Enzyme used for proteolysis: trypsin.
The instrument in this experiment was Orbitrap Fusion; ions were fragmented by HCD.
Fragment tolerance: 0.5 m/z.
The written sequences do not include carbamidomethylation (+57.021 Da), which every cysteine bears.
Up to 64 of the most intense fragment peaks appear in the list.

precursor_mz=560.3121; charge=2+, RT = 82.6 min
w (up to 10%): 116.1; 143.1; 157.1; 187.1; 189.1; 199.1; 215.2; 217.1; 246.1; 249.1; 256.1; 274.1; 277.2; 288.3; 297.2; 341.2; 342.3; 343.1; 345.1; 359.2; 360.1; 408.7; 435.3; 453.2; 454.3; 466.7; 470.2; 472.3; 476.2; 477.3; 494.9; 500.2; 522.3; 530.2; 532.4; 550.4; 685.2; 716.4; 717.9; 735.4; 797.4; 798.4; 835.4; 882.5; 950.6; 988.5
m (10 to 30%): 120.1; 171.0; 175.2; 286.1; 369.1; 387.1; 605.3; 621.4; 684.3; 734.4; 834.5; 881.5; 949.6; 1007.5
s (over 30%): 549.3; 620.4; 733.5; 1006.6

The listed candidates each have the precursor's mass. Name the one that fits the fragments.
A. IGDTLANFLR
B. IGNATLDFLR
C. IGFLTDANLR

Candidate A, IGDTLANFLR. Looking at matched b and y ions, we get 14 for A, 9 for B and 8 for C.

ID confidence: 99%
Assignments: 620.4 = y5+, 1006.6 = y9+, 733.5 = y6+, 549.3 = y4+, 120.1 = Imm-F, 834.5 = y7+, 949.6 = y8+, 175.2 = y1+, 286.1 = b3+, 171.0 = b2+, 734.4 = y6+ iso1, 387.1 = b4+, 621.4 = y5+ iso1, 369.1 = b4-H2O+, 1007.5 = y9+ iso1, 143.1 = a2+, 435.3 = y3+, 988.5 = y9-H2O+, 288.3 = y2+, 472.3 = a5+, 359.2 = a4+, 835.4 = y7+ iso1, 550.4 = y4+ iso1, 716.4 = y6-NH3+, 532.4 = y4-NH3+, 950.6 = y8+ iso1, 157.1 = y1-H2O+, 500.2 = b5+